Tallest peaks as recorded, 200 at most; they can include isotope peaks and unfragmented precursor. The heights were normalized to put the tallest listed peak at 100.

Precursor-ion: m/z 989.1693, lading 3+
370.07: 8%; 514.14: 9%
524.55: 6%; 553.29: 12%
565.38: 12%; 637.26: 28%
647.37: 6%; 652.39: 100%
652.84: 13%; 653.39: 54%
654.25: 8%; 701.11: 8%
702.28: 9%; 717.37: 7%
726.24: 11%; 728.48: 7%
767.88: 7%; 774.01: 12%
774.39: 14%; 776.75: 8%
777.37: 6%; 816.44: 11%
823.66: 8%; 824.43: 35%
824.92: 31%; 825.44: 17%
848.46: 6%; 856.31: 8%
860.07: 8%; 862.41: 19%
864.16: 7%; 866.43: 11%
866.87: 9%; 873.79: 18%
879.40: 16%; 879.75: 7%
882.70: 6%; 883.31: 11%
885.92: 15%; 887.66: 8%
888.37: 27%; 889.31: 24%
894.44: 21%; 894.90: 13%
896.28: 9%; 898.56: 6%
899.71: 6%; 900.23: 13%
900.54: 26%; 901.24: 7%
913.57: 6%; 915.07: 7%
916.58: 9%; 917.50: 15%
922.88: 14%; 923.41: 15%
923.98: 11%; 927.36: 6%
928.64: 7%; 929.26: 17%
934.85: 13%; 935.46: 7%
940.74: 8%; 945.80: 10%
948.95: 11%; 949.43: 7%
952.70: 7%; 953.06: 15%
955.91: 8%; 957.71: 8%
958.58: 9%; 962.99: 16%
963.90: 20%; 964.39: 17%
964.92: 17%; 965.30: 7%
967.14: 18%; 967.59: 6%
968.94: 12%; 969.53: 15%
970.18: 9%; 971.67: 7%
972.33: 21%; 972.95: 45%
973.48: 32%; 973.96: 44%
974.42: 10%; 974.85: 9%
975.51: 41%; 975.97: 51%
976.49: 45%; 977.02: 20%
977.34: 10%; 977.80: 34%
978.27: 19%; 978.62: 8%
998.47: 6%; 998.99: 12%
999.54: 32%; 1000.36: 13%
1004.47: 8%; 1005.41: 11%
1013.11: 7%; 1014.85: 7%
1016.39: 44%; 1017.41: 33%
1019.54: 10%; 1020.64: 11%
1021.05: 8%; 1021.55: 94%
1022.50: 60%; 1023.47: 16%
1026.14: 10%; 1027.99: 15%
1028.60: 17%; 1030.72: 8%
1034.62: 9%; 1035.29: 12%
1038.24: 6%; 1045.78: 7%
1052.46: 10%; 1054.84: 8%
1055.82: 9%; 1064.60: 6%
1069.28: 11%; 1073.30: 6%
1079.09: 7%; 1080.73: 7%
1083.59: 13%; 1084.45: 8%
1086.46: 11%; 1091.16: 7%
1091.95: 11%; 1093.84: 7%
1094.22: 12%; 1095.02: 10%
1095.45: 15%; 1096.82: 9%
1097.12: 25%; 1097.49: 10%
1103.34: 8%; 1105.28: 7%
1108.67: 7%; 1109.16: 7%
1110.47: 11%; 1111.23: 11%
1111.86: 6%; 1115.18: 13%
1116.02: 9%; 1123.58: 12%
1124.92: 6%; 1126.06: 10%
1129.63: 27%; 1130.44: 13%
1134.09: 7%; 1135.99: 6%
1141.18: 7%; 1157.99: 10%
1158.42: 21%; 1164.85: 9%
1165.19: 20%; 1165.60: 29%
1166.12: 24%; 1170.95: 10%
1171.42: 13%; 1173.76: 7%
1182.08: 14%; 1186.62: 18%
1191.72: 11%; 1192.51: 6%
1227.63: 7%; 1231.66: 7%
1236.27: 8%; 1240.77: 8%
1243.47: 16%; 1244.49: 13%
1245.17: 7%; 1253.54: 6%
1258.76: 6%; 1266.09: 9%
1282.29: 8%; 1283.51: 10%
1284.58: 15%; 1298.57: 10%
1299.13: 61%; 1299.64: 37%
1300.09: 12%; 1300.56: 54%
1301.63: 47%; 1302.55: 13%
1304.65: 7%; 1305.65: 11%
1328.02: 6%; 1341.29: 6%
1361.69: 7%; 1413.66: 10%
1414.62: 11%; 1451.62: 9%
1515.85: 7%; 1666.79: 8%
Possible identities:
1. [+304.2071]-TFVPGSQPGEFTLGNIQNHPGLTSY (0.99)
Mods: a TMTpro tag on the N-terminus; Formula: C128[13C]7H202N32[15N]2O41; Theoretical neutral mass: 2964.4942 Da; Mass error: -2.7 ppm; Explained intensity: 30%; Cleavages seen: 15 of 24; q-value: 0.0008; Measured neutral mass: 2964.486 Da; Order not fixed by the main ion series: T1-F2, G5-Q7, P8-E10, P20-L22, T23-Y25
Ions assigned: 370.07 y3; 553.29 b2; 637.26 y6; 652.39 b3; 767.88 b12-H2O^2+; 774.39 y7; 824.43 b13-H2O^2+; 888.37 y8; 972.95 y18^2+; 975.97 b16^2+; 998.47 y9-H2O; 1004.47 b7-NH3; 1016.39 y9; 1017.41 y9 13C; 1021.55 b7; 1022.50 b7 13C; 1096.82 b18^2+; 1109.16 y21^2+; 1129.63 y10; 1130.44 y10 13C; 1165.19 b19^2+; 1243.47 y11; 1244.49 y11 13C; 1299.13 b22^2+; 1300.56 y12; 1301.63 y12 13C; 1304.65 b10; 1413.66 y13; 1414.62 y13 13C; 1451.62 b11

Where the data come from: This sample is of Macaca mulatta origin. Sample details: run type: fraction series; material: seminal fluid; mixed conditions: pre-THC, moderate THC, heavy THC and post-discontinuation samples plus pooled reference. Peptides were generated by digestion with trypsin. MS instrument: Orbitrap Fusion. Fragments were measured at unit resolution, so match them within 0.5 m/z.